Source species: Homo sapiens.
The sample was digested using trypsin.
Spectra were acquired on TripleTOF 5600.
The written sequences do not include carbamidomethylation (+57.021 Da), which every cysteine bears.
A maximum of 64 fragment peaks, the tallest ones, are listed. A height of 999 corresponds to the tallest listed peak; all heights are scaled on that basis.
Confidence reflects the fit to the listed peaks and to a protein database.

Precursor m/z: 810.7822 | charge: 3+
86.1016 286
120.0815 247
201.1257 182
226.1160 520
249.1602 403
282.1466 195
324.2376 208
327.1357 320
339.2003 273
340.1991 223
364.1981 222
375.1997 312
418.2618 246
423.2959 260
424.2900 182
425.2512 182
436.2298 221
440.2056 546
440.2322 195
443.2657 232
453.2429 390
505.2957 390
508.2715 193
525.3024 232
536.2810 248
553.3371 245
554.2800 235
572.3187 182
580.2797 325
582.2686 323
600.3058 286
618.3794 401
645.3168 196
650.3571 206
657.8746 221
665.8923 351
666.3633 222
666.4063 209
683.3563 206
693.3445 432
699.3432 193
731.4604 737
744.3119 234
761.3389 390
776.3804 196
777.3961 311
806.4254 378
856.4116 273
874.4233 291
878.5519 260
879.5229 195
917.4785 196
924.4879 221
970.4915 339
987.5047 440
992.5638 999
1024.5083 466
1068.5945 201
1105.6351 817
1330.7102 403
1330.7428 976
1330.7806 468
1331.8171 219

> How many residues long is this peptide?
22 residues.

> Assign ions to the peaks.
- y4, 418.2618
- y5, 505.2957
- y6, 618.3794
- y7, 731.4604
- y9, 992.5638
- y10, 1105.6351
- y10++, 553.3371
- y12, 1330.7806
- y12++, 665.8923
- b7, 761.3389
- b8, 874.4233
- b9, 987.5047
- y4-NH3++, 201.1257
- y20-H2O++, 1068.5945
- b7-NH3, 744.3119
- b8-H2O, 856.4116
- b9-NH3, 970.4915
- a2, 249.1602
- internal-IPQ, 339.2003
- internal-LNF, 375.1997
- internal-PQLN, 453.2429
- internal-PQLNF, 600.3058
- imm(F), 120.0815

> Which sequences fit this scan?
YLSAPDNLLIPQLNFLLSATVK
ID confidence: near certain, 99%

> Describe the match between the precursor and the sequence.
The m/z calculates to 810.7929, so the error is -13.2 ppm.